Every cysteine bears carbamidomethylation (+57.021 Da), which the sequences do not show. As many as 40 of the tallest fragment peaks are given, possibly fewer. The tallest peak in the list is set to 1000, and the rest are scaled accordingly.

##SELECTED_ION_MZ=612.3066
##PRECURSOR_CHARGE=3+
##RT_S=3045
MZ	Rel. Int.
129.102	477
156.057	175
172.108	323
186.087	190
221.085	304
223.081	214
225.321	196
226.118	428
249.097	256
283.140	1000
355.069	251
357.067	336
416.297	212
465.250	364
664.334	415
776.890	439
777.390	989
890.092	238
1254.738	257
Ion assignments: [(283.14, "b3"), (776.89, "y13++"), (664.33, "y11++"), (416.30, "y3")]
Call: PGQPQHSSLQDEDKIR - about even

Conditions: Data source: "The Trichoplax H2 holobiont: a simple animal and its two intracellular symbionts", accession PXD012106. The sample originates from Trichoplax sp. H2. Recorded for this sample: material: whole animals. Peptides were produced with trypsin as the protease. For these measurements the instrument was Q Exactive and fragmentation was done by HCD.